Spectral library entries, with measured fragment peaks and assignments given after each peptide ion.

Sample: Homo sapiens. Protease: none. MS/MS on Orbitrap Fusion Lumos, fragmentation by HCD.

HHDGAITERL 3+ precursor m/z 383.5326
MZ=110.072|INT=144 = imm(H)
MZ=112.087|INT=24 = imm(R-17)
MZ=120.081|INT=96
MZ=129.102|INT=205
MZ=136.076|INT=352
MZ=157.134|INT=79
MZ=165.055|INT=139
MZ=166.086|INT=30
MZ=175.119|INT=23
MZ=182.081|INT=212
MZ=195.087|INT=24
MZ=195.580|INT=78 = b3^2+
MZ=199.180|INT=23
MZ=203.103|INT=24
MZ=216.098|INT=40
MZ=224.091|INT=232 = b4^2+
MZ=231.098|INT=28
MZ=239.114|INT=51
MZ=245.611|INT=38
MZ=247.108|INT=30
MZ=253.093|INT=38
MZ=253.118|INT=28
MZ=256.509|INT=61
MZ=258.099|INT=73
MZ=259.609|INT=28 = b5^2+
MZ=264.170|INT=60
MZ=265.840|INT=107
MZ=269.125|INT=23
MZ=271.177|INT=56 = y2-17
MZ=275.125|INT=197 = b2
MZ=288.203|INT=106 = y2
MZ=289.532|INT=109
MZ=298.535|INT=33
MZ=298.866|INT=24
MZ=299.199|INT=26
MZ=304.162|INT=59
MZ=304.867|INT=75
MZ=310.115|INT=42 = int. HDG
MZ=313.210|INT=92
MZ=322.544|INT=37
MZ=328.151|INT=49
MZ=328.546|INT=454
MZ=332.723|INT=37
MZ=338.109|INT=64
MZ=353.156|INT=35
MZ=356.217|INT=102
MZ=356.858|INT=27
MZ=361.184|INT=28
MZ=370.173|INT=26
MZ=372.142|INT=89 = b3-18
MZ=375.746|INT=47
MZ=379.162|INT=38
MZ=381.153|INT=116 = int. HDGA
MZ=381.230|INT=28
MZ=385.221|INT=33
MZ=387.199|INT=40 = int. TER
MZ=389.744|INT=224
MZ=405.210|INT=294
MZ=406.250|INT=37
MZ=417.245|INT=182 = y3
MZ=420.246|INT=67
MZ=425.281|INT=221
MZ=428.759|INT=109
MZ=429.163|INT=29 = b4-18
MZ=433.794|INT=31
MZ=438.786|INT=25
MZ=439.279|INT=92
MZ=439.780|INT=100
MZ=442.723|INT=38
MZ=447.174|INT=175 = b4
MZ=456.257|INT=119
MZ=460.799|INT=90
MZ=461.770|INT=23
MZ=463.293|INT=24
MZ=465.726|INT=31
MZ=470.279|INT=110
MZ=474.237|INT=27
MZ=474.271|INT=59
MZ=474.797|INT=38
MZ=475.298|INT=51
MZ=483.803|INT=48
MZ=484.272|INT=60
MZ=490.216|INT=180 = a5
MZ=499.264|INT=112
MZ=500.201|INT=77 = b5-18
MZ=500.286|INT=40 = y4-18
MZ=507.779|INT=32
MZ=510.269|INT=28
MZ=518.212|INT=550 = b5
MZ=518.294|INT=999 = y4
MZ=522.268|INT=65
MZ=528.279|INT=24
MZ=530.782|INT=53
MZ=544.324|INT=24
MZ=565.335|INT=53
MZ=603.301|INT=24 = a6
MZ=613.370|INT=54 = y5-18
MZ=631.294|INT=23 = b6
MZ=631.379|INT=151 = y5
MZ=794.444|INT=42
Match probability: 99%

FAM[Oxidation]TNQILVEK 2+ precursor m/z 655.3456
MZ=110.071|INT=55
MZ=115.087|INT=27
MZ=116.158|INT=30
MZ=120.081|INT=300 = imm(F)
MZ=127.087|INT=45
MZ=129.097|INT=25
MZ=129.102|INT=222 = y1-18
MZ=130.086|INT=29 = y1-17
MZ=136.076|INT=110
MZ=141.066|INT=42
MZ=141.102|INT=26
MZ=143.081|INT=28
MZ=147.113|INT=94 = y1
MZ=149.027|INT=50
MZ=155.081|INT=42
MZ=157.133|INT=25
MZ=159.077|INT=38
MZ=166.053|INT=598
MZ=171.077|INT=51
MZ=172.071|INT=44
MZ=178.218|INT=41
MZ=185.092|INT=42
MZ=187.071|INT=67
MZ=187.108|INT=29
MZ=191.118|INT=107 = a2
MZ=199.181|INT=24
MZ=201.123|INT=67
MZ=215.139|INT=47
MZ=219.113|INT=60 = b2
MZ=226.119|INT=60
MZ=229.119|INT=39
MZ=240.134|INT=30
MZ=242.114|INT=34
MZ=244.129|INT=27
MZ=249.090|INT=32
MZ=258.145|INT=57 = y2-18
MZ=265.122|INT=165
MZ=271.140|INT=32
MZ=276.156|INT=83 = y2
MZ=313.151|INT=28
MZ=375.224|INT=103 = y3
MZ=468.140|INT=26
MZ=488.308|INT=110 = y4
MZ=505.790|INT=31
MZ=514.291|INT=24 = y9-64^2+
MZ=530.249|INT=27
MZ=530.749|INT=35
MZ=537.288|INT=50 = y9-18^2+
MZ=539.173|INT=24
MZ=545.278|INT=26
MZ=546.290|INT=49 = y9^2+
MZ=549.244|INT=32
MZ=559.265|INT=25
MZ=572.305|INT=31
MZ=601.394|INT=27 = y5
MZ=606.049|INT=26
MZ=614.277|INT=39
MZ=623.285|INT=41
MZ=623.344|INT=33 = parent-64^2+
MZ=623.781|INT=42
MZ=646.332|INT=48
MZ=646.791|INT=24
MZ=649.340|INT=27
MZ=653.305|INT=73
MZ=682.004|INT=31
MZ=712.305|INT=46
MZ=729.453|INT=29 = y6
MZ=739.354|INT=41
MZ=744.352|INT=25
MZ=749.361|INT=25
MZ=752.376|INT=29
MZ=767.349|INT=56
MZ=797.379|INT=38
MZ=813.362|INT=59
MZ=843.493|INT=79 = y7
MZ=856.439|INT=24
MZ=859.371|INT=164
MZ=865.429|INT=27
MZ=902.419|INT=80
MZ=912.422|INT=31
MZ=917.435|INT=29
MZ=930.413|INT=47
MZ=944.543|INT=193 = y8
MZ=947.442|INT=29
MZ=956.364|INT=25
MZ=958.438|INT=60
MZ=973.448|INT=41
MZ=974.405|INT=32
MZ=976.428|INT=65
MZ=977.418|INT=28
MZ=993.477|INT=29
MZ=997.447|INT=27
MZ=1027.571|INT=58
MZ=1028.410|INT=41
MZ=1045.437|INT=999
MZ=1045.565|INT=43
MZ=1059.492|INT=32
MZ=1091.572|INT=73 = y9
MZ=1123.486|INT=39
MZ=1144.503|INT=218
Match probability: 99%

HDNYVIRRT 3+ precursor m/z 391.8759
MZ=110.071|INT=999 = imm(H)
MZ=110.075|INT=14
MZ=112.087|INT=21 = imm(R-17)
MZ=120.081|INT=30
MZ=129.102|INT=137
MZ=130.086|INT=15
MZ=136.076|INT=204 = imm(Y)
MZ=136.087|INT=18
MZ=138.066|INT=19
MZ=147.112|INT=19
MZ=149.023|INT=728
MZ=156.077|INT=21
MZ=159.077|INT=15
MZ=159.092|INT=35
MZ=165.054|INT=15
MZ=167.034|INT=93
MZ=169.134|INT=24
MZ=175.087|INT=17
MZ=175.119|INT=64
MZ=181.109|INT=56
MZ=182.081|INT=22
MZ=185.055|INT=26
MZ=188.070|INT=27
MZ=202.082|INT=18 = int. DN-28
MZ=212.066|INT=15
MZ=213.051|INT=15
MZ=226.155|INT=18
MZ=230.077|INT=120 = int. DN
MZ=235.082|INT=17 = b2-18
MZ=235.144|INT=17
MZ=240.133|INT=15
MZ=243.092|INT=17
MZ=244.165|INT=25
MZ=250.118|INT=33 = int. NY-28
MZ=251.606|INT=15
MZ=252.108|INT=20
MZ=253.093|INT=153 = b2
MZ=276.167|INT=33 = y2
MZ=278.114|INT=22 = int. NY
MZ=314.194|INT=17
MZ=348.118|INT=21
MZ=349.126|INT=56 = b3-18
MZ=352.189|INT=26
MZ=353.722|INT=27
MZ=358.193|INT=979
MZ=359.168|INT=53
MZ=365.144|INT=16
MZ=367.136|INT=138 = b3
MZ=371.209|INT=107
MZ=377.202|INT=22
MZ=384.272|INT=22
MZ=385.872|INT=50 = parent-18^3+
MZ=386.201|INT=36 = parent-17^3+
MZ=402.229|INT=21
MZ=404.246|INT=30 = y6^2+
MZ=409.266|INT=18
MZ=410.743|INT=281
MZ=415.241|INT=90 = y3-17
MZ=427.277|INT=82
MZ=429.725|INT=60
MZ=430.268|INT=61
MZ=444.304|INT=15
MZ=445.254|INT=20
MZ=447.187|INT=38
MZ=452.753|INT=24 = y7-17^2+
MZ=459.254|INT=42
MZ=459.743|INT=49
MZ=461.267|INT=371 = y7^2+
MZ=466.325|INT=25
MZ=468.257|INT=611
MZ=473.250|INT=16
MZ=475.246|INT=17
MZ=476.752|INT=21
MZ=479.270|INT=17
MZ=484.258|INT=18
MZ=485.758|INT=21
MZ=487.780|INT=109
MZ=488.212|INT=61
MZ=492.208|INT=15 = int. DNYV
MZ=498.256|INT=18
MZ=501.262|INT=14
MZ=502.204|INT=73 = a4
MZ=503.331|INT=30
MZ=509.775|INT=41 = y8-18^2+
MZ=510.271|INT=41 = y8-17^2+
MZ=518.780|INT=754 = y8^2+
MZ=523.773|INT=32
MZ=526.347|INT=28
MZ=528.278|INT=16
MZ=528.325|INT=326 = y4-17
MZ=530.200|INT=225 = b4
MZ=543.375|INT=18
MZ=576.289|INT=62
MZ=586.295|INT=49
MZ=627.394|INT=148 = y5-17
MZ=629.267|INT=32 = b5
MZ=685.363|INT=20
MZ=761.394|INT=18
MZ=779.405|INT=18
MZ=790.458|INT=84 = y6-17
Match probability: 99%

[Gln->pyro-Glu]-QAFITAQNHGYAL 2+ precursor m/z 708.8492
MZ=110.071|INT=31 = imm(H)
MZ=112.050|INT=47
MZ=120.081|INT=368 = imm(F)
MZ=129.102|INT=119
MZ=132.102|INT=169 = y1
MZ=136.062|INT=140
MZ=136.076|INT=97 = imm(Y)
MZ=152.057|INT=302
MZ=155.081|INT=33 = a2
MZ=157.134|INT=52
MZ=166.086|INT=29
MZ=171.076|INT=24
MZ=173.092|INT=23 = int. TA
MZ=173.128|INT=28
MZ=178.217|INT=25
MZ=181.097|INT=21
MZ=183.076|INT=28 = b2
MZ=185.092|INT=26
MZ=185.165|INT=49
MZ=187.144|INT=24 = int. IT-28
MZ=197.128|INT=53 = int. IT-18
MZ=199.107|INT=20
MZ=199.180|INT=21
MZ=203.139|INT=233 = y2
MZ=213.159|INT=30
MZ=215.139|INT=112 = int. IT
MZ=229.154|INT=33
MZ=233.165|INT=204 = int. FI-28
MZ=251.150|INT=30
MZ=252.109|INT=29 = int. NH
MZ=261.159|INT=32 = int. FI
MZ=302.150|INT=67 = a3
MZ=309.130|INT=24 = int. NHG
MZ=312.049|INT=98
MZ=330.060|INT=45
MZ=330.145|INT=171 = b3
MZ=344.197|INT=69 = int. FIT-18
MZ=362.207|INT=42 = int. FIT
MZ=364.234|INT=28
MZ=372.674|INT=24
MZ=380.167|INT=25 = int. QNH
MZ=415.234|INT=317 = a4
MZ=423.210|INT=21
MZ=429.188|INT=25 = int. HGYA
MZ=443.229|INT=131 = b4
MZ=451.204|INT=32 = int. AQNH
MZ=472.194|INT=32 = int. NHGY
MZ=508.224|INT=47
MZ=513.229|INT=24
MZ=524.257|INT=46
MZ=526.266|INT=266 = b5-18
MZ=544.231|INT=27
MZ=544.276|INT=260 = b5
MZ=552.252|INT=92
MZ=560.284|INT=132 = y5
MZ=572.257|INT=24
MZ=584.782|INT=28
MZ=597.302|INT=72 = b6-18
MZ=598.261|INT=21
MZ=600.253|INT=33
MZ=609.274|INT=85
MZ=634.295|INT=24 = b12-18^2+
MZ=643.293|INT=81
MZ=647.351|INT=23
MZ=654.263|INT=58
MZ=656.319|INT=20
MZ=671.290|INT=157
MZ=674.325|INT=115 = y6
MZ=711.348|INT=22
MZ=714.335|INT=24
MZ=742.327|INT=158
MZ=744.343|INT=195
MZ=755.311|INT=35
MZ=772.336|INT=243
MZ=782.389|INT=23
MZ=784.369|INT=76
MZ=785.358|INT=108 = y7-17
MZ=802.384|INT=110 = y7
MZ=815.386|INT=27
MZ=825.365|INT=38
MZ=826.346|INT=52
MZ=843.373|INT=295
MZ=855.416|INT=22
MZ=856.397|INT=43 = y8-17
MZ=873.422|INT=497 = y8
MZ=908.442|INT=22
MZ=939.432|INT=23
MZ=956.457|INT=96 = y9-18
MZ=957.446|INT=147 = y9-17
MZ=974.469|INT=999 = y9
MZ=979.491|INT=23
MZ=994.476|INT=40 = b9
MZ=1051.495|INT=142 = b10
MZ=1087.552|INT=78 = y10
MZ=1117.556|INT=29
MZ=1186.564|INT=157 = a11
MZ=1190.538|INT=31
MZ=1197.532|INT=24 = b11-17
MZ=1214.558|INT=312 = b11
MZ=1285.592|INT=125 = b12
Match probability: 99%

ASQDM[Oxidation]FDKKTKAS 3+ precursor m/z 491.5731
MZ=113.071|INT=112
MZ=127.086|INT=46
MZ=129.102|INT=286
MZ=131.081|INT=488 = a2
MZ=141.066|INT=48 = b2-18
MZ=143.081|INT=56
MZ=159.076|INT=431 = b2
MZ=171.076|INT=51
MZ=177.087|INT=55 = y2
MZ=178.219|INT=50
MZ=181.061|INT=73
MZ=199.071|INT=48
MZ=216.098|INT=139 = int. SQ
MZ=230.150|INT=67 = int. KT
MZ=244.092|INT=62 = int. QD
MZ=263.069|INT=68 = int. DM[Oxidation]
MZ=305.182|INT=109 = y3
MZ=323.200|INT=69 = y6-17^2+
MZ=331.124|INT=50 = int. SQD
MZ=331.713|INT=384 = y6^2+
MZ=374.101|INT=90
MZ=406.230|INT=102 = y4
MZ=411.875|INT=117
MZ=427.204|INT=47
MZ=428.878|INT=51
MZ=432.880|INT=230
MZ=433.210|INT=350
MZ=438.883|INT=113 = y11^3+
MZ=444.210|INT=56
MZ=450.211|INT=341
MZ=462.222|INT=47
MZ=462.761|INT=92 = y8^2+
MZ=465.549|INT=76
MZ=467.894|INT=311 = y12^3+
MZ=470.241|INT=43 = parent-64^3+
MZ=471.223|INT=52
MZ=479.893|INT=63
MZ=485.569|INT=116 = parent-18^3+
MZ=486.340|INT=42 = int. KKTK
MZ=504.280|INT=131 = y9-64^2+
MZ=505.752|INT=74
MZ=509.273|INT=74
MZ=525.165|INT=43 = int. DM[Oxidation]FD
MZ=527.772|INT=42
MZ=529.271|INT=88
MZ=532.266|INT=57
MZ=534.324|INT=163 = y5
MZ=536.279|INT=228 = y9^2+
MZ=541.270|INT=145
MZ=555.782|INT=64
MZ=557.377|INT=47
MZ=560.778|INT=47
MZ=561.269|INT=142
MZ=561.795|INT=323 = y10-64^2+
MZ=564.295|INT=52
MZ=564.791|INT=91
MZ=569.781|INT=48
MZ=581.296|INT=52
MZ=584.787|INT=86 = y10-18^2+
MZ=585.283|INT=106 = y10-17^2+
MZ=587.283|INT=44
MZ=587.782|INT=92
MZ=593.792|INT=990 = y10^2+
MZ=596.293|INT=105
MZ=596.791|INT=199
MZ=599.301|INT=55
MZ=605.302|INT=96
MZ=607.806|INT=64
MZ=608.802|INT=50
MZ=610.792|INT=47
MZ=613.296|INT=173
MZ=616.817|INT=202
MZ=617.310|INT=487
MZ=621.297|INT=60
MZ=621.800|INT=109
MZ=625.822|INT=234 = y11-64^2+
MZ=628.794|INT=50
MZ=631.299|INT=64
MZ=636.199|INT=43
MZ=639.810|INT=130 = b11-18^2+
MZ=640.307|INT=168 = b11-17^2+
MZ=642.790|INT=101
MZ=643.290|INT=150
MZ=648.816|INT=550 = b11^2+
MZ=649.311|INT=970 = y11-17^2+
MZ=651.817|INT=81
MZ=657.821|INT=746 = y11^2+
MZ=660.331|INT=63
MZ=660.832|INT=66
MZ=662.420|INT=183 = y6
MZ=669.339|INT=381 = y12-64^2+
MZ=674.330|INT=53
MZ=674.815|INT=189
MZ=683.819|INT=158
MZ=692.332|INT=135 = y12-18^2+
MZ=697.823|INT=48
MZ=701.337|INT=999 = y12^2+
MZ=706.329|INT=128
MZ=777.446|INT=107 = y7
MZ=924.512|INT=113 = y8
Match probability: 99%

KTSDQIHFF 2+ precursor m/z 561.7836
MZ=110.071|INT=229 = imm(H)
MZ=118.086|INT=55
MZ=120.081|INT=418 = imm(F)
MZ=129.066|INT=64
MZ=129.102|INT=473
MZ=132.102|INT=149
MZ=136.076|INT=210
MZ=147.076|INT=69
MZ=155.118|INT=59
MZ=156.077|INT=121
MZ=159.092|INT=108
MZ=159.113|INT=58
MZ=166.053|INT=59
MZ=166.086|INT=92 = y1
MZ=173.128|INT=999
MZ=175.071|INT=72
MZ=177.102|INT=47
MZ=177.999|INT=48
MZ=183.113|INT=49
MZ=185.129|INT=56
MZ=185.165|INT=62
MZ=187.108|INT=79
MZ=188.071|INT=112
MZ=201.123|INT=357
MZ=205.097|INT=120
MZ=205.119|INT=110
MZ=212.103|INT=47
MZ=213.087|INT=50
MZ=213.160|INT=58
MZ=215.139|INT=61
MZ=216.123|INT=49
MZ=228.134|INT=49
MZ=229.118|INT=90
MZ=233.095|INT=81
MZ=243.109|INT=63
MZ=244.094|INT=46
MZ=244.129|INT=66
MZ=249.160|INT=97
MZ=274.119|INT=48
MZ=277.085|INT=49
MZ=285.135|INT=49
MZ=313.154|INT=136 = y2
MZ=338.146|INT=46
MZ=354.116|INT=78
MZ=356.111|INT=110
MZ=377.751|INT=63
MZ=391.711|INT=56
MZ=405.708|INT=246 = b7^2+
MZ=427.235|INT=59
MZ=450.212|INT=170 = y3
MZ=453.173|INT=178
MZ=460.158|INT=135
MZ=461.232|INT=66
MZ=488.251|INT=72
MZ=502.600|INT=64
MZ=524.248|INT=54
MZ=529.293|INT=67
MZ=545.307|INT=69
MZ=546.307|INT=90
MZ=547.295|INT=125
MZ=553.278|INT=73
MZ=553.813|INT=63
MZ=566.258|INT=142
MZ=568.825|INT=46
MZ=577.338|INT=205
MZ=582.409|INT=92
MZ=633.880|INT=108
MZ=635.281|INT=57
MZ=642.323|INT=53
MZ=653.289|INT=162
MZ=658.392|INT=48
MZ=659.393|INT=64
MZ=661.357|INT=83
MZ=667.359|INT=57
MZ=673.351|INT=140 = b6
MZ=682.321|INT=85
MZ=696.372|INT=53
MZ=711.927|INT=60
MZ=738.387|INT=51
MZ=739.891|INT=117
MZ=740.389|INT=138
MZ=753.396|INT=114
MZ=766.373|INT=122
MZ=768.378|INT=139
MZ=773.415|INT=140
MZ=774.418|INT=221
MZ=782.417|INT=56 = a7
MZ=790.277|INT=58
MZ=810.411|INT=147 = b7
MZ=818.412|INT=47
MZ=829.391|INT=58
MZ=835.402|INT=68
MZ=837.401|INT=114
MZ=857.459|INT=118
MZ=893.416|INT=126 = y7
MZ=917.313|INT=50
MZ=921.369|INT=150
MZ=921.461|INT=213
MZ=990.391|INT=56
MZ=994.466|INT=187 = y8
Match probability: 99%